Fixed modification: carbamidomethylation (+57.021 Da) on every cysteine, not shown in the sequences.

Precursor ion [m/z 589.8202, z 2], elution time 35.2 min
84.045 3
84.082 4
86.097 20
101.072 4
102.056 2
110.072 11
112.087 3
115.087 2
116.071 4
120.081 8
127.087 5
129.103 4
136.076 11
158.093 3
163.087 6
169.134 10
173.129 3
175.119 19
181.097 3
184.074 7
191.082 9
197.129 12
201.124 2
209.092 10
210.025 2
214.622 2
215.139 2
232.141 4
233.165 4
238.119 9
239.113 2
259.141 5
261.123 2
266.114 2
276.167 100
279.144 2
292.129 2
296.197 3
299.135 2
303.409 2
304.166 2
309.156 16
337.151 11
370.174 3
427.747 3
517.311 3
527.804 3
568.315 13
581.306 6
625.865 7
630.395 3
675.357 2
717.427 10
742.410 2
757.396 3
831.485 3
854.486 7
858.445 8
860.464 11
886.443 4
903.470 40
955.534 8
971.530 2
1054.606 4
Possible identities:
1) [+43.0058]-FITNRIDTR (0.90)
Modified residues: carbamylation on the N-terminus | Error: +4.6 ppm | Bond coverage: 5 of 8 | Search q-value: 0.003 | Protein match: Uncharacterized protein (NITINOP_0408, A0A0S4KQC8) | Location: 248-256 | Neutral mass: 1177.626 Da
Identified fragments: 276.167: y(2), 903.470: b(7), 86.097: Imm-L/I, 175.119: y(1), 197.129: internal-IT-H2O, 191.082: b(1), 858.445: y(7)-NH3, 120.081: Imm-F, 163.087: a(1), 581.306: precursor-NH3(2+), 259.141: y(2)-NH3, 886.443: b(7)-NH3, 112.087: Imm-R-NH3, 158.093: y(1)-NH3, 757.396: y(6)-NH3, 304.166: b(2), 971.530: y(8)-NH3, 215.139: internal-IT, 675.357: b(5)

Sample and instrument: Sample from Candidatus Nitrospira inopinata. Peptides were produced with trypsin as the protease. Acquisition: HCD on Q Exactive HF.